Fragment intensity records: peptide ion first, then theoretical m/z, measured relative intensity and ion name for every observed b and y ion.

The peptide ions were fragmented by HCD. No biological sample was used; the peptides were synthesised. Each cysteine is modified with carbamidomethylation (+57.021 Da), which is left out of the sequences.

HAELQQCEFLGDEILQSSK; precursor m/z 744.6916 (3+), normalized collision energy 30
147.113 20 y1
209.103 7 b2
226.119 10 b4(2+)
321.177 23 y3
354.177 12 b6(2+)
434.193 10 b7(2+)
449.235 21 y4
451.230 12 b4
562.320 16 y5
572.248 9 b9(2+)
579.289 17 b5
675.404 12 y6
707.347 44 b6
804.446 15 y7
919.473 17 y8
976.495 100 y9
996.420 54 b8
1089.579 27 y10
1143.489 29 b9

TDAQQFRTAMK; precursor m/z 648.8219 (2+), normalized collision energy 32
147.113 56 y1
217.082 68 b2
278.153 34 y2
288.119 22 b3
349.190 9 y3
416.178 10 b4
424.206 6 b7(2+)
441.237 4 y7(2+)
450.238 8 y4
474.730 9 b8(2+)
505.266 12 y8(2+)
510.249 6 b9(2+)
540.785 100 y9(2+)
544.236 6 b5
598.298 21 y10(2+)
606.339 19 y5
753.408 39 y6
847.406 11 b7
881.466 61 y7
948.453 7 b8
1009.525 24 y8
1019.490 34 b9
1080.562 26 y9
1150.531 32 b10
1195.589 2 y10

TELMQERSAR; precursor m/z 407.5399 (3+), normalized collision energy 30
175.119 25 y1
231.098 17 b2
245.148 4 y4(2+)
309.670 2 y5(2+)
333.188 9 y3
373.699 10 y6(2+)
439.219 30 y7(2+)
495.761 100 y8(2+)
560.282 30 y9(2+)

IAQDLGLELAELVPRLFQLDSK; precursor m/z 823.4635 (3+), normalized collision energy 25
147.113 6 y1
185.128 21 b2
234.145 10 y2
313.187 17 b3
428.214 22 b4
541.298 15 b5
552.314 9 y9(2+)
598.320 6 b6
601.848 7 y10(2+)
658.390 6 y11(2+)
722.912 7 y12(2+)
758.430 14 y13(2+)
814.972 31 y14(2+)
840.446 4 b8
879.493 30 y15(2+)
936.035 20 y16(2+)
964.546 100 y17(2+)
1021.088 22 y18(2+)
1078.602 40 y19(2+)
1103.621 4 y9
1142.631 22 y20(2+)
1178.150 9 y21(2+)

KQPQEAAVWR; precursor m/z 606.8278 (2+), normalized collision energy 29
175.119 3 y1
257.161 9 b2
361.198 2 y2
460.267 2 y3
478.751 20 y8(2+)
531.304 3 y4
542.780 2 y9(2+)
602.341 6 y5
731.383 6 y6
859.442 3 y7
956.495 100 y8
1084.553 4 y9

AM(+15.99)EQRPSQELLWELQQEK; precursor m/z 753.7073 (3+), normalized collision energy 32
147.113 13 y1
219.080 23 b2
276.155 9 y2
316.645 1 b5(2+)
348.122 7 b3
404.214 24 y3
408.687 2 b7(2+)
472.716 26 b8(2+)
476.181 3 b4
480.743 7 y7(2+)
532.273 28 y4
537.238 79 b9(2+)
593.780 36 b10(2+)
632.282 22 b5
645.357 59 y5
650.322 12 b11(2+)
729.335 1 b6
743.361 8 b12(2+)
774.399 68 y6
807.883 4 b13(2+)
816.367 7 b7
892.471 5 y14(2+)
944.425 12 b8
956.500 3 y15(2+)
960.479 100 y7
1021.021 15 y16(2+)
1186.552 25 b10
1299.636 24 b11
1315.689 2 y10

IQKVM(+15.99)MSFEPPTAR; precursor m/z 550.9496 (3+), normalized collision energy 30
175.119 12 y1
222.632 3 y4(2+)
242.150 12 b2
271.158 32 y5(2+)
347.204 2 y3
370.245 2 b3
374.198 1 b6(2+)
409.214 2 y7(2+)
417.714 2 b7(2+)
444.257 19 y4
469.313 2 b4
491.248 2 b8(2+)
541.309 100 y5
670.352 20 y6
705.349 12 y12(2+)
747.389 5 b6
769.379 8 y13(2+)
817.420 5 y7
834.421 3 b7
904.452 6 y8
981.490 2 b8
1110.532 3 b9
1182.528 1 y10
1281.597 1 y11

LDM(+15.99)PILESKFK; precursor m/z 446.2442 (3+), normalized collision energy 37
147.113 40 y1
229.118 37 b2
255.158 15 y4(2+)
294.181 96 y2
376.154 79 b3
422.276 21 y3
473.206 20 b4
481.289 13 y8(2+)
509.308 78 y4
554.807 4 y9(2+)
586.291 13 b5
638.351 66 y5
751.435 100 y6
864.519 27 y7
961.572 51 y8

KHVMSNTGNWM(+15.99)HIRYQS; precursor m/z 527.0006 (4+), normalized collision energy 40
106.050 42 y1
234.108 7 y2
266.161 47 b2
365.230 71 b3
397.172 3 y3
402.212 33 y6(2+)
475.729 8 y7(2+)
485.232 6 b9(2+)
496.270 17 b4
553.273 100 y4
568.769 11 y8(2+)
583.302 23 b5
625.790 8 y9(2+)
654.301 21 y10(2+)
666.357 77 y5
697.345 10 b6
704.825 14 y11(2+)
803.416 93 y6
950.451 15 y7

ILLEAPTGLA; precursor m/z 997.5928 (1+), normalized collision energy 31
203.139 2 y2
227.175 32 b2
260.160 4 y3
340.259 10 b3
361.208 6 y4
458.261 100 y5
469.302 10 b4
529.298 25 y6
540.339 6 b5
637.392 2 b6
658.341 1 y7
738.440 1 b7
771.425 1 y8
795.461 7 b8
908.545 2 b9

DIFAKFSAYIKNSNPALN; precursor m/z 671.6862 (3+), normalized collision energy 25
133.061 45 y1
229.118 11 b2
246.145 32 y2
317.182 1 y3
376.187 5 b3
414.235 15 y4
440.732 1 b8(2+)
447.224 5 b4
522.263 1 b9(2+)
528.278 4 y5
575.319 3 b5
699.874 1 b12(2+)
722.387 3 b6
743.390 3 b13(2+)
783.917 2 y14(2+)
800.412 100 b14(2+)
809.419 4 b7
857.448 4 y8
880.456 6 b8
884.457 55 b16(2+)
892.970 5 y16(2+)
940.999 19 b17(2+)
1043.520 6 b9
1156.604 11 b10

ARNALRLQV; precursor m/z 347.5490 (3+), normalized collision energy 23
118.086 17 y1
207.116 4 b4(2+)
341.709 37 b6(2+)
342.188 22 b3
398.251 29 b7(2+)
413.226 35 b4
462.280 100 b8(2+)
515.330 9 y4

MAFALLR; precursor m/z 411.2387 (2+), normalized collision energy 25
175.119 6 y1
203.085 37 b2
236.666 1 y4(2+)
288.203 5 y2
310.200 10 y5(2+)
345.719 1 y6(2+)
350.153 7 b3
401.287 20 y3
421.190 1 b4
472.324 38 y4
534.274 1 b5
619.393 100 y5
690.430 54 y6

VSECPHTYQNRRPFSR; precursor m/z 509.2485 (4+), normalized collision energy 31
175.119 3 y1
187.108 5 b2
442.234 1 y10(3+)
487.920 6 y11(3+)
506.272 4 y4
520.271 30 y12(3+)
573.615 23 y13(3+)
612.323 2 y9(2+)
616.629 30 y14(3+)
645.639 100 y15(3+)
662.847 2 y10(2+)
731.377 2 y11(2+)
779.903 10 y12(2+)
859.918 2 y13(2+)